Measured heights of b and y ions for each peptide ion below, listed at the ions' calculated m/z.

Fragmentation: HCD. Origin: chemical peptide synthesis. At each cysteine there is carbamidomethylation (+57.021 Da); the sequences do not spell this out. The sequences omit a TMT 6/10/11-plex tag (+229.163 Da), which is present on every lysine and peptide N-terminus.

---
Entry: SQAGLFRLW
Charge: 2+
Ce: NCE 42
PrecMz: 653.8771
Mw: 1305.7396
mz: [205.097, 317.202, 318.181, 445.261, 474.282, 495.290, 516.298, 551.832, 573.319, 621.351, 686.403, 734.435, 791.456, 833.472, 862.493, 990.552]
height: [1999, 2099, 1400, 3401, 1200, 3701, 2400, 500, 9999, 1000, 9901, 400, 1700, 3200, 2400, 1899]
label: ["y1", "b1", "y2", "b2", "y3", "b7++", "b3", "b8++", "b4", "y4", "b5", "y5", "y6", "b6", "y7", "y8"]

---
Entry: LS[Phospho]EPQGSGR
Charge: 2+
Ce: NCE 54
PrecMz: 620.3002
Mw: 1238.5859
mz: [175.119, 232.140, 301.156, 319.172, 343.254, 376.194, 504.252, 510.253, 601.305, 730.348]
height: [9901, 2700, 400, 1200, 8398, 3200, 600, 300, 9999, 400]
label: ["y1", "y2", "y6++", "y3", "b1", "y4", "y5", "b2", "y6", "y7"]

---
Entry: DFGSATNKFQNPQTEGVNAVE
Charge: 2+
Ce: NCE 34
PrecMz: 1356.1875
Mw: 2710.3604
mz: [345.197, 492.266, 549.287, 707.356, 777.919, 834.941, 947.497, 998.020, 1043.500, 1062.542, 1091.052, 1140.587, 1197.608, 1233.127, 1279.705, 1282.661, 1426.773, 1554.832, 1668.875]
height: [4099, 1200, 1100, 900, 2700, 9999, 5200, 2900, 1200, 6000, 7099, 4699, 4899, 4799, 1600, 1100, 1200, 2700, 3200]
label: ["b1", "b2", "b3", "b5", "b10++", "b11++", "b13++", "b14++", "y10", "b15++", "b16++", "b17++", "b18++", "b19++", "b8", "b20++", "b9", "b10", "b11"]

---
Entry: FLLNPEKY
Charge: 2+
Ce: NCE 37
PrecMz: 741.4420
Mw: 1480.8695
mz: [182.081, 377.239, 383.221, 490.323, 539.339, 603.407, 650.905, 668.382, 717.450, 765.434, 814.502, 879.477, 943.545, 992.561, 1105.646]
height: [200, 5200, 200, 5898, 2700, 4699, 1700, 500, 6498, 9999, 300, 3999, 1300, 2600, 2099]
label: ["y1", "b1", "y4++", "b2", "y2", "b3", "b7++", "y3", "b4", "y4", "b5", "y5", "b6", "y6", "y7"]

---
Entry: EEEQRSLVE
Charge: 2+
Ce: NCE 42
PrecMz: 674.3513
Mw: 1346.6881
mz: [148.060, 247.129, 359.213, 451.232, 488.255, 494.749, 551.291, 600.825, 603.346, 617.298, 731.405, 745.357, 860.447, 989.490]
height: [3000, 1899, 5000, 5600, 6201, 3000, 3999, 1100, 1500, 9999, 5497, 5097, 4599, 3601]
label: ["y1", "y2", "b1", "b5++", "b2", "b6++", "b7++", "b8++", "y5", "b3", "y6", "b4", "y7", "y8"]

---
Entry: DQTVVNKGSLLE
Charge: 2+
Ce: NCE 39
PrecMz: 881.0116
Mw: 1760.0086
mz: [148.060, 345.197, 473.256, 574.303, 622.374, 650.885, 673.372, 694.401, 750.943, 772.440, 807.485, 875.540, 886.483, 989.583, 1088.651, 1187.720, 1288.767, 1416.826]
height: [200, 9999, 4499, 7201, 2400, 3701, 7201, 9501, 4099, 4199, 2500, 1500, 2400, 2099, 2199, 900, 700, 500]
label: ["y1", "b1", "b2", "b3", "b7++", "b8++", "b4", "b9++", "b10++", "b5", "b11++", "y6", "b6", "y7", "y8", "y9", "y10", "y11"]

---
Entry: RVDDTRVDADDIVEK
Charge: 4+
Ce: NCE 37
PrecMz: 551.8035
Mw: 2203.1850
mz: [300.687, 302.697, 358.200, 376.276, 396.217, 458.239, 486.775, 496.581, 505.318, 534.276, 536.309, 593.823, 600.367, 604.387, 629.341, 686.855, 715.394, 717.471, 744.368, 800.910, 802.920, 832.498, 850.444, 1018.562]
height: [1000, 100, 700, 2800, 1300, 1500, 100, 9999, 7001, 500, 100, 600, 400, 3100, 100, 1000, 1400, 400, 9999, 1800, 200, 200, 200, 100]
label: ["b3++", "y3++", "b4++", "y1", "b8+++", "b10+++", "b6++", "b11+++", "y2", "b12+++", "b7++", "b8++", "b3", "y3", "b9++", "b10++", "b4", "y4", "b11++", "b12++", "y12++", "y5", "b13++", "y7"]

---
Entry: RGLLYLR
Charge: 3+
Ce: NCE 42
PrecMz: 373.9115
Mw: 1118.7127
mz: [175.119, 193.639, 222.150, 278.692, 288.203, 335.234, 386.271, 416.766, 443.293, 451.266, 556.377, 564.350, 669.461, 677.434, 734.456]
height: [9999, 1899, 1899, 1700, 3401, 1999, 200, 600, 200, 5200, 1000, 1999, 800, 600, 1300]
label: ["y1", "b1++", "b2++", "b3++", "y2", "b4++", "b1", "b5++", "b2", "y3", "b3", "y4", "b4", "y5", "y6"]

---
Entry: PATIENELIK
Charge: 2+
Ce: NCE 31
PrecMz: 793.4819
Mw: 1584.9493
mz: [327.223, 376.276, 398.260, 489.360, 499.308, 602.444, 612.392, 731.486, 741.434, 845.529, 855.477, 974.572, 984.520, 1087.656, 1097.604, 1188.704, 1210.688, 1259.741]
height: [100, 9999, 3300, 2900, 3401, 2300, 2300, 900, 2600, 1899, 1000, 1999, 2300, 900, 1800, 800, 1600, 300]
label: ["b1", "y1", "b2", "y2", "b3", "y3", "b4", "y4", "b5", "y5", "b6", "y6", "b7", "y7", "b8", "y8", "b9", "y9"]

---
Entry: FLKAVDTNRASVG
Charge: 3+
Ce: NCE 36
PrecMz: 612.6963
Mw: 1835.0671
mz: [175.108, 377.239, 424.294, 459.812, 489.278, 490.323, 509.347, 566.860, 617.384, 673.883, 674.405, 704.369, 730.425, 819.396, 918.464, 989.501]
height: [700, 1899, 3100, 3000, 300, 1100, 2800, 9999, 1700, 1899, 2700, 7499, 2500, 1300, 700, 1100]
label: ["y2", "b1", "b3++", "b4++", "y5", "b2", "b5++", "b6++", "b7++", "y11++", "b8++", "y7", "y12++", "y8", "y9", "y10"]